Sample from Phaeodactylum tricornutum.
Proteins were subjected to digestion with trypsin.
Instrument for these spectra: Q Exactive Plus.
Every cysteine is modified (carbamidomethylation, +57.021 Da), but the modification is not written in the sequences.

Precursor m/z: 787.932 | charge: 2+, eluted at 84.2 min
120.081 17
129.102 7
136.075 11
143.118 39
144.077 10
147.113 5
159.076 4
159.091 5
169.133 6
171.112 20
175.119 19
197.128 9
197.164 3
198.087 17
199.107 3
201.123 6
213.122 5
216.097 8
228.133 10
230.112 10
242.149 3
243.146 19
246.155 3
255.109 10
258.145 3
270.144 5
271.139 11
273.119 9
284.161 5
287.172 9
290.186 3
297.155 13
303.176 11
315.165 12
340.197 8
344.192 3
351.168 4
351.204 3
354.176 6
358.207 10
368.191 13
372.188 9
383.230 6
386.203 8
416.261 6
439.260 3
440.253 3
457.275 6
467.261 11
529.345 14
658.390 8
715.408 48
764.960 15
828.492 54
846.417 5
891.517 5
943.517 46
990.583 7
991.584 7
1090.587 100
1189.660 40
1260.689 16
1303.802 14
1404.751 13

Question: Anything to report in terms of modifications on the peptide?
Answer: No, there is none to report.

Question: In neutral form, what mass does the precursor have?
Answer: Taking the proton mass 1.00728 off the m/z and then multiplying by 2 gives 1573.849 Da.

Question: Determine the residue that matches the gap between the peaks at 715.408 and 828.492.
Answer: The two peaks differ by 113.084; this matches leucine or isoleucine (L/I), residue mass 113.084.

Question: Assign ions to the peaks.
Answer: y1 at 175.119; y2 at 246.155; y3 at 303.176; y4 at 416.261; y5 at 529.345; y6 at 658.390; y7 at 715.408; y8 at 828.492; y9 at 943.517; y10 at 1090.587; y11 at 1189.660; y12 at 1260.689; y14 at 1404.751; b2 at 171.112; b3 at 228.133; b4 at 315.165; b5 at 386.203; b4-H2O at 297.155; b5-H2O at 368.191; b6-H2O at 467.261; a2 at 143.118; a4 at 287.172; a5 at 358.207; int. SA at 159.076; int. GSA-H2O at 198.087; int. GSA at 216.097; int. LGA at 242.149; int. IGS at 258.145; imm F at 120.081

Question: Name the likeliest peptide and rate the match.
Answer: {"GIGSAVFDIGELLGAR": 0.99}

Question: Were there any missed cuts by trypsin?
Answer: Zero.